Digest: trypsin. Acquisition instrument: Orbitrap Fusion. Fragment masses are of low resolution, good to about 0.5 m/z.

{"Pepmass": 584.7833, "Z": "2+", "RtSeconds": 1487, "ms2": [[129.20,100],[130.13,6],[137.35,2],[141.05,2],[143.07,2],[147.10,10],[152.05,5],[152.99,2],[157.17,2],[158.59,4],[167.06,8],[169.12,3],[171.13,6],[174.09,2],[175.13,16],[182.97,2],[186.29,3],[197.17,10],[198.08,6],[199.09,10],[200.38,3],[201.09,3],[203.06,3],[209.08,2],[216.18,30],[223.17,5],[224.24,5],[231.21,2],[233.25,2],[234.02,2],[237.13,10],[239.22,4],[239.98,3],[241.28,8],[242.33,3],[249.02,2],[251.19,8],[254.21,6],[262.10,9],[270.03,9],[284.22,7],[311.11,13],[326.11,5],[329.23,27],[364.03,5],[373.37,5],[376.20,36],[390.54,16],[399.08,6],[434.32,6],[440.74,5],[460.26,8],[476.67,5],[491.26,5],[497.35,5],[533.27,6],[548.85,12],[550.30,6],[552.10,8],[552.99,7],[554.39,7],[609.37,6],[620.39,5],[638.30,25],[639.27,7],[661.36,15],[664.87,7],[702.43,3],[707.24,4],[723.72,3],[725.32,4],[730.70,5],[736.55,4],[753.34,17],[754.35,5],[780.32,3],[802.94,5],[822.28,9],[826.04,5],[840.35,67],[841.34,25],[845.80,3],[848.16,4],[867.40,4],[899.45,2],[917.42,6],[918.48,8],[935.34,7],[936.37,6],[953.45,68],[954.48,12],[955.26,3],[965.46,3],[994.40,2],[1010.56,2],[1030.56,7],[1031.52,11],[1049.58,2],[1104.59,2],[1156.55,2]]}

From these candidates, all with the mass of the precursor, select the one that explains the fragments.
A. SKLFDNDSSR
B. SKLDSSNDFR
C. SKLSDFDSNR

C, i.e. SKLSDFDSNR.

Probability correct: 99%
Matched peaks: 157.17 -> y1-H2O+ | 175.13 -> y1+ | 199.09 -> b2-NH3+ | 216.18 -> b2+ | 329.23 -> b3+ | 376.20 -> y3+ | 491.26 -> y4+ | 638.30 -> y5+ | 639.27 -> y5+ M+1 | 661.36 -> b6-NH3+ | 753.34 -> y6+ | 754.35 -> y6+ M+1 | 822.28 -> y7-H2O+ | 840.35 -> y7+ | 841.34 -> y7+ M+1 | 935.34 -> y8-H2O+ | 953.45 -> y8+ | 954.48 -> y8+ M+1 | 994.40 -> b9+